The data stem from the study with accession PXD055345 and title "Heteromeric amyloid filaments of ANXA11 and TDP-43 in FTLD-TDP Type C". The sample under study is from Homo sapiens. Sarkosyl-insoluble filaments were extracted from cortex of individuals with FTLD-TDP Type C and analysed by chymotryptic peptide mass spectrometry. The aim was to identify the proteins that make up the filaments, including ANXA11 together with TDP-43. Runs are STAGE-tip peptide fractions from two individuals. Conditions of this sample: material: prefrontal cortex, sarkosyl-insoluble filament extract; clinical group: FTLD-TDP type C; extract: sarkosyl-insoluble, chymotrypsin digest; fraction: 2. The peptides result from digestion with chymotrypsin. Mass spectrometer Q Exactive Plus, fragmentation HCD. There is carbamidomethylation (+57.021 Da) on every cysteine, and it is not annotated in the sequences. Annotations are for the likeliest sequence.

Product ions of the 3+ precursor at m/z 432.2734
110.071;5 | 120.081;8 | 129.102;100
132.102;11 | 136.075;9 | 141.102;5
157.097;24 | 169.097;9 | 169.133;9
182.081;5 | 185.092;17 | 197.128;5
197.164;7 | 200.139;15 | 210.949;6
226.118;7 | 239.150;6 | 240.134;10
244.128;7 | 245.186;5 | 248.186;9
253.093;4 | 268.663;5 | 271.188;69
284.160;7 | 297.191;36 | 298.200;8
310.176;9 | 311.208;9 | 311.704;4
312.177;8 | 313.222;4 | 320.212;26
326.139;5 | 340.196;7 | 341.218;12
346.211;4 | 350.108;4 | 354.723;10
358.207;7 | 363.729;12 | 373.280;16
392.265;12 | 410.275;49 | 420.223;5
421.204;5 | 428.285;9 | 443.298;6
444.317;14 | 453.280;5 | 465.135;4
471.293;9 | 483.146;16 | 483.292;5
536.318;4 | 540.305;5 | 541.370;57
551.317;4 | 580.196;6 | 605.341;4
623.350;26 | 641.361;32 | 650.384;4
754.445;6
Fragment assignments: 132.102 y1; 157.097 a2; 185.092 b2; 245.186 y2; 271.188 y5^2; 284.160 b3; 297.191 int. PAK; 312.177 b7-H2O^2; 313.222 int. AKL; 358.207 int. KAGT; 373.280 y3; 410.275 int. LPAK; 444.317 y4; 453.280 int. PVKAG; 483.292 b5; 541.370 y5; 623.350 b7-H2O; 641.361 b7; 754.445 b8
Sequences that fit: {"SPVKAGTLPAKLL": "high"}
PTMs: none
Intensity explained: 48%
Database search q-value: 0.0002
Source protein: Prostaglandin reductase 3 (PTGR3, Q8N4Q0)
Position in protein: 282-294
Protein's organism: Homo sapiens